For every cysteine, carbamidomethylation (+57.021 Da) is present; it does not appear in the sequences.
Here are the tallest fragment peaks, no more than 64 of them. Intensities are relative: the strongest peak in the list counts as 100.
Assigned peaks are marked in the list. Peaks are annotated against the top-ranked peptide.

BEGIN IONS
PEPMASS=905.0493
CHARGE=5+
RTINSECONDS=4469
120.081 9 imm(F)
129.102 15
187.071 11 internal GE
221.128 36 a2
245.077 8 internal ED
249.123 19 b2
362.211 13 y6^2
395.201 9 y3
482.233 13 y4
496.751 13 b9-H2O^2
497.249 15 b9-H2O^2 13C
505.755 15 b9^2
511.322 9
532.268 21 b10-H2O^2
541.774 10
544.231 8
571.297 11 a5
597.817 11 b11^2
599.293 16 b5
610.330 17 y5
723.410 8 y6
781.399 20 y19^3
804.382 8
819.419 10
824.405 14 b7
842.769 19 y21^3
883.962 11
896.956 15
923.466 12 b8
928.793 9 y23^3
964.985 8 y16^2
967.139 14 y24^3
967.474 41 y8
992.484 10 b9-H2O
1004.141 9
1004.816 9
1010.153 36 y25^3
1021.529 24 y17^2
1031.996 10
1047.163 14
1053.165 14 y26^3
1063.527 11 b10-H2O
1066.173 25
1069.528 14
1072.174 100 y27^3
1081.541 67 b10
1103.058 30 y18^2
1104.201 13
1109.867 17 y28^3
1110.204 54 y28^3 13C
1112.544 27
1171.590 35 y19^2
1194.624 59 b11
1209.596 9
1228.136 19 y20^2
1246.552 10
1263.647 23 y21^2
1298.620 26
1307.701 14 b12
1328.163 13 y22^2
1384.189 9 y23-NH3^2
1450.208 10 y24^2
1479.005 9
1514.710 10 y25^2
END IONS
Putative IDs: {"TFVNHPQVSALLGEEDEEALHYLTRVEVTEFEDIKSGYR": "high, 99%"}
Mods: none
Molecular formula: C201H306N52O67
Mass error: -0.8 ppm
Bond coverage: 24 of 38
From protein: Protein SET (SET, Q01105)
Residues: 98-136
Neutral mass: 4520.210 Da
Order taken from the database: T1-F2, V3-H5, P6-Q7, T24-F31, E32-D33, G37-R39

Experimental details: The biological material was derived from Homo sapiens. Conditions of this sample: clinical group: histologically normal; time: adult; material: natural killer cells; extract: basic reversed-phase peptide fractionation; method: basic reversed-phase fractionation, LTQ Orbitrap Elite; fraction: 01. Fragmentation | HCD.